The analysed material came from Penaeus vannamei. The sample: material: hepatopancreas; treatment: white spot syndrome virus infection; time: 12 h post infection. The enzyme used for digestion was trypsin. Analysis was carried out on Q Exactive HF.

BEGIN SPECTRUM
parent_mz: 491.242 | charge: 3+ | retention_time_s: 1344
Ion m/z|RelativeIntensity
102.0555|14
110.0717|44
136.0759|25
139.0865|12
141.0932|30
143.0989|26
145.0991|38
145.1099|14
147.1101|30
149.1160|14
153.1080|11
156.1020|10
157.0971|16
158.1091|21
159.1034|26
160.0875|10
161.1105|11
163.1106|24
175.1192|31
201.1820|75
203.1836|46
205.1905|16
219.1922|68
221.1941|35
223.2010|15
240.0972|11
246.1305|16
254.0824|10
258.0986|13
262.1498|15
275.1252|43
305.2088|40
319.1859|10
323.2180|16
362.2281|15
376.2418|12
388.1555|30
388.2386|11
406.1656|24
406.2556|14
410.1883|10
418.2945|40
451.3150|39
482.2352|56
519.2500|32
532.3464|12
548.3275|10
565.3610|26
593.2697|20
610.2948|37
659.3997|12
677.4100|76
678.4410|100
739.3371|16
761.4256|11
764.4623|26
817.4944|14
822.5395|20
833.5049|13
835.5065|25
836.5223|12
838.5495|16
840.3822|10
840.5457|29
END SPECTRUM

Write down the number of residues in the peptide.
12 residues long.

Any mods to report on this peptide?
No, nothing to report.

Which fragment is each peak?
y1 +R 175.12
y2 +S 262.15
y4 +GY 482.24
y5 +Q 610.29
y6 +E 739.34
y7 +T 840.38
b2 +HH 275.13
b3 +M 406.17
b4 +I 519.25
y5-NH3 593.27
b3-H2O 388.16
imm(E) 102.06
imm(H) 110.07
imm(Y) 136.08

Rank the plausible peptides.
{"HHMILTEQGYSR": "very high, 99%"}

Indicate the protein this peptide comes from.
Transmembrane protein (C7M84_021596, A0A423U8F2), residues 213 to 224.

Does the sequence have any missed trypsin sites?
It has none.

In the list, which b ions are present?
b2, b3 and b4.